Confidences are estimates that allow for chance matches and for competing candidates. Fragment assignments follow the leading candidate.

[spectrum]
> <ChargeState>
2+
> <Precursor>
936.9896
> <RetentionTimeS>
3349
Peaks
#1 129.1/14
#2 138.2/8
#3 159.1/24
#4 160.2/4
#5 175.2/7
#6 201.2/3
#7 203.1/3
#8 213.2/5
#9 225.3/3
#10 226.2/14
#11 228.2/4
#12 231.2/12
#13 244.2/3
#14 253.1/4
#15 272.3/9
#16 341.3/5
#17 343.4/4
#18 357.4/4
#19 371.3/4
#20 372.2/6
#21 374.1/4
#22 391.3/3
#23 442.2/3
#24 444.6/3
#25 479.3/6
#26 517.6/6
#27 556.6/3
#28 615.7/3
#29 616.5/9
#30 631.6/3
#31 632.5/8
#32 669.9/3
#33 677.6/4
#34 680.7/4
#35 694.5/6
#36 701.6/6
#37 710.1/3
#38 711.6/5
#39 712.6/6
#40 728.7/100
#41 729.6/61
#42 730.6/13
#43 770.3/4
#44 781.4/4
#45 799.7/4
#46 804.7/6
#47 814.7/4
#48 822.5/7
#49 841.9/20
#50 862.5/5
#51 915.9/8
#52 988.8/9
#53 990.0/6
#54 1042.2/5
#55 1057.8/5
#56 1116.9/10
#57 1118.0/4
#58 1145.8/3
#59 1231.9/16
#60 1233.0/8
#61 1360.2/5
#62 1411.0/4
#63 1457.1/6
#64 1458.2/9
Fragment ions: imm. W 159.1; y1+ 175.2; b2-H2O+ 213.2; b2+ 231.2; y2+ 272.3; y3+ 371.3; y10++ 616.5; y5+ 631.6; y11++ 680.7; y6-NH3+ 711.6; y6+ 728.7; y6+ isotope 729.6; y7+ 841.9; y8+ 988.8; y9+ 1116.9; y9+ isotope 1118.0; b9+ 1145.8; y10+ 1231.9; y10+ isotope 1233.0; y12+ 1457.1
Top hit: TEWPKDQFIPPYVPR
Assignment confidence: very strong, 99%
Not ruled out: n/a
Modifications: none
Share of listed intensity explained: 57%
Backbone bonds with an ion: 12 of 14
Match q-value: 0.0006
Measured neutral mass: 1871.965 Da

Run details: This one is from Sus scrofa domesticus. Proteins were cut into peptides with trypsin. Instrument: Orbitrap Fusion; fragmentation: HCD. Low-resolution MS/MS; allow 0.5 m/z on fragment masses.